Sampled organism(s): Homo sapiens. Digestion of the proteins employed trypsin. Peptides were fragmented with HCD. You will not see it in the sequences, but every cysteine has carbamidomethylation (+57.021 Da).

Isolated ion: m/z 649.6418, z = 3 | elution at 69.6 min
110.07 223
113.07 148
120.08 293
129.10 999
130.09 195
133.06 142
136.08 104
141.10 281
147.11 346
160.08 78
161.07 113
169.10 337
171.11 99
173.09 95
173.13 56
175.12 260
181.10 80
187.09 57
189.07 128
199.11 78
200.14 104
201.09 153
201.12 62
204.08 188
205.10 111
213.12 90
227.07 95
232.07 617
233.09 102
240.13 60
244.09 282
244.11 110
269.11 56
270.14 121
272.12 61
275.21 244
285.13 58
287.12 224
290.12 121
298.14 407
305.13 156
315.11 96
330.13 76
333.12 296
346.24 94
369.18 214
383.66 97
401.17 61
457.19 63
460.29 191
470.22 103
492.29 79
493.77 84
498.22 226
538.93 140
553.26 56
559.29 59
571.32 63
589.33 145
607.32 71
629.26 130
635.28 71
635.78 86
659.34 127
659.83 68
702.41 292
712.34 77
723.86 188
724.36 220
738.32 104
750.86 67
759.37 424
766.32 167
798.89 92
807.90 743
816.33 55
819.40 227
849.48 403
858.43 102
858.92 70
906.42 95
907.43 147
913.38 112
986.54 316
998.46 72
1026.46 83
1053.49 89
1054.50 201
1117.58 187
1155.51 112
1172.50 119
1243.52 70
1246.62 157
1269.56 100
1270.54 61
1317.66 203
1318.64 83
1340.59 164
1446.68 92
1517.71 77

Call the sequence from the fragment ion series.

At charge 3+, a precursor m/z of 649.6418 gives a neutral mass of 1945.904 Da.

y series, C-terminal end first, starting from the mass of water plus a proton (19.018):
y1 147.11: +128.09 = K
y2 275.21: +128.10 = K
y3 346.24: +71.03 = A
y4 460.29: +114.05 = N
y5 589.33: +129.04 = E
y6 702.41: +113.08 = L/I
y7 849.48: +147.07 = F
y8 986.54: +137.06 = H
y9 1117.58: +131.04 = M
y10 1246.62: +129.04 = E
y11 1317.66: +71.04 = A
From the last y ion to the whole peptide (MH+): 629.25 = a gap of unknown composition

Start at 1.007 (a proton) and follow the b series from the N-terminus:
b2 232.07: +231.06 = possibly A + C(+57.02)
b3 333.12: +101.05 = T

Across the two ladders, b 333.12 to the complement of y 1317.66: 297.14 = a gap of unknown composition

Reading, N- to C-terminus: {231.06}T{297.14}AEMHFLENAKK (unresolved stretches are given as masses). Leu and Ile weigh the same, so both are written L.

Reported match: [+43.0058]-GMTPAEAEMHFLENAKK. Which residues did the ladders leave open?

[+43.0058]-GM accounts for the 231.06 gap (calc. 231.068).
PAE accounts for the 297.14 gap (calc. 297.132).
Total: 1945.903 Da calculated, 1945.904 Da from the precursor.

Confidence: near certain, 99%
Fragment assignments:
- 147.11: y1
- 275.21: y2
- 346.24: y3
- 460.29: y4
- 589.33: y5
- 702.41: y6
- 849.48: y7
- 986.54: y8
- 493.77: y8 2+
- 1117.58: y9
- 559.29: y9 2+
- 1246.62: y10
- 1317.66: y11
- 659.34: y11 2+
- 723.86: y12 2+
- 759.37: y13 2+
- 807.90: y14 2+
- 538.93: y14 3+
- 858.43: y15 2+
- 232.07: b2
- 333.12: b3
- 129.10: y1-H2O
- 130.09: y1-NH3
- 571.32: y5-H2O
- 750.86: y13-NH3 2+
- 798.89: y14-H2O 2+
- 315.11: b3-H2O
- 204.08: a2
- 305.13: a3
- 141.10: internal-PA-CO
- 169.10: internal-PA
- 171.11: internal-TP-CO
- 173.09: internal-AE-CO
- 181.10: internal-TP-H2O
- 199.11: internal-TP
- 200.14: internal-AK
- 201.09: internal-AE
- 205.10: internal-MT-CO
- 233.09: internal-MT
- 244.09: internal-EN
- 269.11: internal-MH
- 270.14: internal-TPA
- 272.12: internal-AEA
- 285.13: internal-HF
- 298.14: internal-PAE
- 330.13: internal-EAE
- 369.18: internal-PAEA
- 401.17: internal-AEAE
- 498.22: internal-PAEAE
- 629.26: internal-PAEAEM
- 110.07: imm. H
- 120.08: imm. F
- 724.36: y12 2+ iso1